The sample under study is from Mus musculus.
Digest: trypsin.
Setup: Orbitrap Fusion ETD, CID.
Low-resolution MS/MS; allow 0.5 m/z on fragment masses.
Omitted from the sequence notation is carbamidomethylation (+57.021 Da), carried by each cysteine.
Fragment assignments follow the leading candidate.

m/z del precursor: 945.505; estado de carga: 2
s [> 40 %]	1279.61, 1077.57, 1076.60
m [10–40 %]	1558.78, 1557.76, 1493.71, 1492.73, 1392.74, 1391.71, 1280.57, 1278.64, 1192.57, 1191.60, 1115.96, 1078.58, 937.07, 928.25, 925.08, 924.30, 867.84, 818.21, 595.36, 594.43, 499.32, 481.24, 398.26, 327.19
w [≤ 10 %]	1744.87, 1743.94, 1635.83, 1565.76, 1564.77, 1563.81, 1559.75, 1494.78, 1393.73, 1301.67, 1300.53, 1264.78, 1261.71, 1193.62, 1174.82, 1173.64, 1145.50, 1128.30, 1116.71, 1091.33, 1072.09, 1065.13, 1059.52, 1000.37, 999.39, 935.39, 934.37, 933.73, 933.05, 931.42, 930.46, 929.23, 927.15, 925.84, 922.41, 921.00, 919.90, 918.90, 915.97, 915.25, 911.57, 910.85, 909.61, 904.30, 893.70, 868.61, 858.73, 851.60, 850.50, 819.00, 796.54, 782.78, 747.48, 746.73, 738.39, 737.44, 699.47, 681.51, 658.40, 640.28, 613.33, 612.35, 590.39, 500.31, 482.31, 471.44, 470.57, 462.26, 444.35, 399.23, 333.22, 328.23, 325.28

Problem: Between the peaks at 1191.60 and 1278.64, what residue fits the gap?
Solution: The separation is 87.04, consistent with serine (S) at residue mass 87.03.

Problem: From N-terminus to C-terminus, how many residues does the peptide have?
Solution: 16 amino acid residues.

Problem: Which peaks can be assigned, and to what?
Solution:
- 333.22: y2
- 462.26: y3
- 590.39: y4
- 737.44: y5
- 850.50: y6
- 1076.60: y8
- 1191.60: y9
- 1278.64: y10
- 1391.71: y11
- 1492.73: y12
- 1563.81: y13
- 818.21: y14^2
- 867.84: y15^2
- 327.19: b3
- 398.26: b4
- 499.32: b5
- 612.35: b6
- 699.47: b7
- 911.57: b9
- 1557.76: b14
- 1743.94: b15
- 1059.52: y8-NH3
- 1173.64: y9-H2O
- 1261.71: y10-NH3
- 481.24: b5-H2O
- 594.43: b6-H2O
- 681.51: b7-H2O
- 399.23: b4 13C
- 482.31: b5-H2O 13C
- 500.31: b5 13C
- 595.36: b6-H2O 13C
- 738.39: y5 13C

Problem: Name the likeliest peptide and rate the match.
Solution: [Carbamyl]-IVAATLSDPELFKEWK - fairly confident, 90%

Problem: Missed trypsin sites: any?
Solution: Total missed: 1 (after K13).